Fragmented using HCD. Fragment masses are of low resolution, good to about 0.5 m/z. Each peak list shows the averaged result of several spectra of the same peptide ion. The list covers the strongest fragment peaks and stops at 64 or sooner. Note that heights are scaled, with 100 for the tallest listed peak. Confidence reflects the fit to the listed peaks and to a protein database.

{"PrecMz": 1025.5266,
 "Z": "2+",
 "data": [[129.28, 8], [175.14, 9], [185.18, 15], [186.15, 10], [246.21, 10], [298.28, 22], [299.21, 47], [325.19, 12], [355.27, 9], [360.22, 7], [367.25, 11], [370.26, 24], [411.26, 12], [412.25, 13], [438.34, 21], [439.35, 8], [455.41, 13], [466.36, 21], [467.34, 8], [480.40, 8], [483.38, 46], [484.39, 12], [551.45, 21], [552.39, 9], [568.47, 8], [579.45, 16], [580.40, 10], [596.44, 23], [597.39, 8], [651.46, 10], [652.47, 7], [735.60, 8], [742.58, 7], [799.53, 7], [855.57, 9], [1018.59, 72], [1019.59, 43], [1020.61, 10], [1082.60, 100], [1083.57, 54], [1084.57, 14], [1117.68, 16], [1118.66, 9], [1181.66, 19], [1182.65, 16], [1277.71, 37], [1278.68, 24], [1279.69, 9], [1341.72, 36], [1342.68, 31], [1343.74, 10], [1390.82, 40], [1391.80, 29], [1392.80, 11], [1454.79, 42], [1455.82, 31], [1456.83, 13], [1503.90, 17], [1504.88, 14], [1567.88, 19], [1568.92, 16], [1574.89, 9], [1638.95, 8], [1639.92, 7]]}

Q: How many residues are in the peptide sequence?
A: Its length is 19 residues.

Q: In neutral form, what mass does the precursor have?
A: Subtract 1.00728 from the m/z and multiply the result by 2: 2049.039 Da.

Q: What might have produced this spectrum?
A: IGQLAILC[Carbamidomethyl]VPGEFTTM[Oxidation]AGR (99%)

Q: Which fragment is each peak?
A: 175.14 -> y1+, 299.21 -> b3+, 412.25 -> b4+, 455.41 -> a5+, 466.36 -> b5-NH3+, 467.34 -> b5-NH3+ isotope, 483.38 -> b5+, 484.39 -> b5+ isotope, 551.45 -> y5+, 552.39 -> y5+ isotope, 568.47 -> a6+, 579.45 -> b6-NH3+, 596.44 -> b6+, 597.39 -> b6+ isotope, 799.53 -> y7+, 1082.60 -> y10+, 1083.57 -> y10+ isotope, 1181.66 -> y11+, 1182.65 -> y11+ isotope, 1341.72 -> y12+, 1342.68 -> y12+ isotope, 1454.79 -> y13+, 1455.82 -> y13+ isotope, 1567.88 -> y14+, 1568.92 -> y14+ isotope, 1638.95 -> y15+, 1639.92 -> y15+ isotope

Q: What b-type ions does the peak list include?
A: b3, b4, b5 and b6.

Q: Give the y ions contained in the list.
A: y1, y5, y7, y10, y11, y12, y13, y14 and y15.